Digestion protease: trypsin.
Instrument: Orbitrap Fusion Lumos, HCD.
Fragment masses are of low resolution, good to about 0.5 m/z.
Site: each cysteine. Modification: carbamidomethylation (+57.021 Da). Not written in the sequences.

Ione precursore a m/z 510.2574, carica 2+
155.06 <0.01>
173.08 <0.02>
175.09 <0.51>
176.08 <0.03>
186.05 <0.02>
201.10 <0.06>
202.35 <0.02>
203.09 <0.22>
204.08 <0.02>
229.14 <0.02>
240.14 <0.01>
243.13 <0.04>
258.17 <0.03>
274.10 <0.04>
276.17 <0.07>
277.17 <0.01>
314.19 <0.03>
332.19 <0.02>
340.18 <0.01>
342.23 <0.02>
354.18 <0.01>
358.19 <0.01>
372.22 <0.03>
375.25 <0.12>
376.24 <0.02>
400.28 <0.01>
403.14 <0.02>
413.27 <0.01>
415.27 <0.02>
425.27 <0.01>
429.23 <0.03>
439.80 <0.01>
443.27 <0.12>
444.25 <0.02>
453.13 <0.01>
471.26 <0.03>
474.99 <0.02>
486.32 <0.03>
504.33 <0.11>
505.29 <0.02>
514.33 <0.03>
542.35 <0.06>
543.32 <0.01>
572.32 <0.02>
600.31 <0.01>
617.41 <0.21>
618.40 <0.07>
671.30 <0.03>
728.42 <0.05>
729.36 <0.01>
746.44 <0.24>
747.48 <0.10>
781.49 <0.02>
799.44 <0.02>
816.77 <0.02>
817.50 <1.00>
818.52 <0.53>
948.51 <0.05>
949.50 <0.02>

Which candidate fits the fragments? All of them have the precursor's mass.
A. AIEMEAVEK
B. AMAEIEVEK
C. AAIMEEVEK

AMAEIEVEK, listed as B. The b and y ions that match come to 5 for A, 11 for B and 5 for C.

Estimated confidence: 0.99
Labelled peaks:
a2: 175.09
b2: 203.09
y2-H2O: 258.17
b3: 274.10
y2: 276.17
y3: 375.25
y3 M+1: 376.24
b4: 403.14
y8²⁺: 474.99
y4-H2O: 486.32
y4: 504.33
y4 M+1: 505.29
y5: 617.41
y5 M+1: 618.40
y6-H2O: 728.42
y6: 746.44
y6 M+1: 747.48
y7: 817.50
y7 M+1: 818.52
y8: 948.51
y8 M+1: 949.50